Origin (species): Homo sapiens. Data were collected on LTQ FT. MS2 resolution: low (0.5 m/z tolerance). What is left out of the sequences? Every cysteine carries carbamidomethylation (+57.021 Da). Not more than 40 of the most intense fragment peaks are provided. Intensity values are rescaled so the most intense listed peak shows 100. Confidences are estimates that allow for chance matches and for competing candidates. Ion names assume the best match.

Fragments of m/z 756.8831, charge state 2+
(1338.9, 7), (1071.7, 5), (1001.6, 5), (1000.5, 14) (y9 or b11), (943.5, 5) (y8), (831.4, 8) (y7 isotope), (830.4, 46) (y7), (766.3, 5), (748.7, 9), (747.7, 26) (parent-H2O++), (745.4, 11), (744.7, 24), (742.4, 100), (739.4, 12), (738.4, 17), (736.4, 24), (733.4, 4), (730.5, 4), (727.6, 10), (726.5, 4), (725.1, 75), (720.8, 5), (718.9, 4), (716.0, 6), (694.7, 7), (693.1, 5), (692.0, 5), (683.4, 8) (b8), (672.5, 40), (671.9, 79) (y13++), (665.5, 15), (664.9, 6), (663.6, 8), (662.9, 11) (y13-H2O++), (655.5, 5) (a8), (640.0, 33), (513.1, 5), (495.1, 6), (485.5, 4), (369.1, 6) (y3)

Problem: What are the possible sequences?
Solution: GLP[Oxidation]GTAGLP[Oxidation]GM[Oxidation]K[Oxidation]GHR (0.98)

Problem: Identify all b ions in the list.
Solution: b8.

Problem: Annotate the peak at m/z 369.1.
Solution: The ion y3 accounts for m/z 369.1: the last 3 residues (GHR), charge 1+.

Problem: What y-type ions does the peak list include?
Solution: y3, y7, y8 and y13.

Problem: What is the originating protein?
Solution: Collagen alpha-1(I) chain (COL1A1, P02452), residues 254 to 268.